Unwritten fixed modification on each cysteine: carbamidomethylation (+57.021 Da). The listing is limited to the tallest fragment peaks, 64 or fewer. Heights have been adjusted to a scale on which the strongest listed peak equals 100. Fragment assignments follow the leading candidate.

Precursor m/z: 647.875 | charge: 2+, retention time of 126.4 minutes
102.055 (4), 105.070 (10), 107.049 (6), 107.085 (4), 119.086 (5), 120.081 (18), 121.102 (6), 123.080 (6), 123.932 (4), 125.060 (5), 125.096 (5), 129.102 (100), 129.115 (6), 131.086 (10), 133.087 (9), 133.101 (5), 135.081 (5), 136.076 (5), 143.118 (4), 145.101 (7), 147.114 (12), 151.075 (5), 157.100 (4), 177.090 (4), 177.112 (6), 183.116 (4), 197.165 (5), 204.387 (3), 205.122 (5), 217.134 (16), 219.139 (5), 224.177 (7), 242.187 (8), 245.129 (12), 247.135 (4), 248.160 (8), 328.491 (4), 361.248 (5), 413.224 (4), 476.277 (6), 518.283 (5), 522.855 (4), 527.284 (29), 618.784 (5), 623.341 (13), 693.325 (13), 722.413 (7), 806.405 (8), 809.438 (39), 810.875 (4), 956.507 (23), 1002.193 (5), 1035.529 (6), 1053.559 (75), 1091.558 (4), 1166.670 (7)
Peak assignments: 147.114 [y(1)]; 248.160 [y(2)]; 361.248 [y(3)]; 476.277 [y(4)]; 623.341 [y(5)]; 722.413 [y(6)]; 809.438 [y(7)]; 956.507 [y(8)]; 1053.559 [y(9)]; 527.284 [y(9)²⁺]; 242.187 [b(2)]; 129.102 [y(1)-H2O]; 518.283 [y(9)-H2O²⁺]; 224.177 [b(2)-H2O]; 217.134 [int PF-CO]; 245.129 [int PF]; 693.325 [int PFSVFD]; 120.081 [immonium F]
Likeliest peptide: KLPFSVFDLTK (prob. 99%)
Bond coverage: 9 of 10; Protein's organism: Saccharomyces cerevisiae

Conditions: Species of origin: Saccharomyces cerevisiae. The study asks how assembly of respiratory complex IV and ATP synthase (complex V) is coordinated in yeast mitochondria, identifying the protein Mra1 as a brake on complex IV assembly. Mitochondria from wild-type and knockout yeast were analysed by complexome profiling (blue-native gel slices) and by differential label-free proteomics of triplicate mitochondrial preparations. Mitochondria solubilised in digitonin for blue-native PAGE slices, or in Laemmli buffer for SDS-PAGE sections; in-gel tryptic digestion; nano-LC C18 reversed phase; Orbitrap Exploris 480, positive mode, data-dependent HCD MS/MS, label-free. Recorded for this sample: material: mitochondria. Proteins were proteolysed with trypsin. Measurements were performed with Orbitrap Exploris 480 as the instrument.